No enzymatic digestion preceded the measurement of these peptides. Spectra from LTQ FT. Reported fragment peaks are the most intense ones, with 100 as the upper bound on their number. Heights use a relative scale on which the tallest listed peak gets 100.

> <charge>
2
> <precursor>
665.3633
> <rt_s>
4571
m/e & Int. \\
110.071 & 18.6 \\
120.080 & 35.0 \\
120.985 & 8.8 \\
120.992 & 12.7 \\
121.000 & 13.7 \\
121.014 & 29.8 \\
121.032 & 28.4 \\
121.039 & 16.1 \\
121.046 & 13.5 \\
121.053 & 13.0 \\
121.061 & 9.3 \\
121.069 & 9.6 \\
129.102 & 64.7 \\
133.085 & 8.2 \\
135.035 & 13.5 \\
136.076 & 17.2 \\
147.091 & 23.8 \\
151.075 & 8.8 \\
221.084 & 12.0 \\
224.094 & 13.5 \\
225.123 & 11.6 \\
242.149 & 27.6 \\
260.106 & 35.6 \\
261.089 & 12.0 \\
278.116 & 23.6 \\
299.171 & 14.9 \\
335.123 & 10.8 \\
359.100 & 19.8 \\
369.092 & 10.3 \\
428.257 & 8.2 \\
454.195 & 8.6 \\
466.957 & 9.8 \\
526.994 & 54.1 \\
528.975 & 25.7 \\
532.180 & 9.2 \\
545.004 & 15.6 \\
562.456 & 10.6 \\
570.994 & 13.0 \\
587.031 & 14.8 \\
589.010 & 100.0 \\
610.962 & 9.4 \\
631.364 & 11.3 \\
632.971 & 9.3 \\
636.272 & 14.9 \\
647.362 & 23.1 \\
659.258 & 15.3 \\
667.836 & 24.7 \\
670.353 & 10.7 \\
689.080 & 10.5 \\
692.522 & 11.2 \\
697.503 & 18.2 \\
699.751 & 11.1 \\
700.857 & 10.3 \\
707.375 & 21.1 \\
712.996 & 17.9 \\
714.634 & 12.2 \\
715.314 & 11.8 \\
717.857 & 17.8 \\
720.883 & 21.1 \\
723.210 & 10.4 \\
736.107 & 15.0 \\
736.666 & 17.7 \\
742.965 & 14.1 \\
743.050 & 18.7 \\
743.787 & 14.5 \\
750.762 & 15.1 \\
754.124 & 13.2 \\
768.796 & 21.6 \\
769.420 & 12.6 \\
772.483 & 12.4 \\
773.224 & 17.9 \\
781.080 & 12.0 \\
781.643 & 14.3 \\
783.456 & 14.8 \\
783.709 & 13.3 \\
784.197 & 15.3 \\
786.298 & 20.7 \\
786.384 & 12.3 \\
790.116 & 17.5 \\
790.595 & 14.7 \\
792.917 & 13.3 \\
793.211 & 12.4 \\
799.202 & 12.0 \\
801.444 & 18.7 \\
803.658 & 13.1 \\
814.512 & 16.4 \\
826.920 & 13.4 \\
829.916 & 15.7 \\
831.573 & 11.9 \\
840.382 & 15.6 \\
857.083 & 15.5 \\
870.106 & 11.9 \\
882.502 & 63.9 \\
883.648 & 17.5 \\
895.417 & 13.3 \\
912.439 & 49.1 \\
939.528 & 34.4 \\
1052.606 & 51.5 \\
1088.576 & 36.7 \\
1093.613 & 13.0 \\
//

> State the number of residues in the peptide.
A total of 12 residues.

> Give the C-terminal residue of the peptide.
The residue is methionine (M).

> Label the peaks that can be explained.
278.116 → y2
1088.576 → y10
242.149 → b2
670.353 → b6
769.420 → b7
882.502 → b8
939.528 → b9
1052.606 → b10
260.106 → y2-H2O
261.089 → y2-NH3
225.123 → b2-NH3

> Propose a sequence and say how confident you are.
#1 LQEGKNVIGLQM (confidence 98%)

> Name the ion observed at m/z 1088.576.
What appears at m/z 1088.576 is y10, namely the last 10 residues (EGKNVIGLQM), charge 1+.

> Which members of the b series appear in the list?
b2, b6, b7, b8, b9 and b10.